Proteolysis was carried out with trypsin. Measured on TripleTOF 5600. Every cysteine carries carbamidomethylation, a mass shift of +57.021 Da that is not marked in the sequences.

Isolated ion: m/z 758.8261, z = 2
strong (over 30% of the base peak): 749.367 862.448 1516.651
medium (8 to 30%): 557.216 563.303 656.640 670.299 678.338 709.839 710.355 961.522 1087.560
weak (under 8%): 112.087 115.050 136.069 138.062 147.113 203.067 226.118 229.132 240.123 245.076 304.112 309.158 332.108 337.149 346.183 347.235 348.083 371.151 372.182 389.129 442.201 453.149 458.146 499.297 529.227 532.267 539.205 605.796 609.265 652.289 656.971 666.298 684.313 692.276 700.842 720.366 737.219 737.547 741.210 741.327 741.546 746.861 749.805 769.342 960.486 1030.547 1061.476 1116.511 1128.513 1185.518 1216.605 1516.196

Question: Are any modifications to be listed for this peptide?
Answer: Yes, this peptide carries phosphorylation on S5.

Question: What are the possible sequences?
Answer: SDEGS[+79.9663]VIADTDSIK (confidence 0.99)

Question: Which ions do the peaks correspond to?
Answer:
147.113 y_1
347.235 y_3
563.303 y_5
678.338 y_6
749.367 y_7
862.448 y_8
961.522 y_9
1128.513 y_10
1185.518 y_11
203.067 b_2
332.108 b_3
389.129 b_4
1030.547 y_10-H3PO4
1087.560 y_11-H3PO4
1216.605 y_12-H3PO4
458.146 b_5-H3PO4
557.216 b_6-H3PO4
670.299 b_7-H3PO4
741.327 b_8-H3PO4
304.112 a_3
709.839 prec-H3PO4++
749.805 prec-H2O++
245.076 internal DE

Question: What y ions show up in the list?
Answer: y1, y3, y5, y6, y7, y8, y9, y10 and y11.

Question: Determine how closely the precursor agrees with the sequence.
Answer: Referenced to the computed m/z of 758.8244, the error is +2.3 ppm.

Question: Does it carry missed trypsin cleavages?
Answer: Missed sites: 0.

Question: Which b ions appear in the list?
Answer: b2, b3 and b4.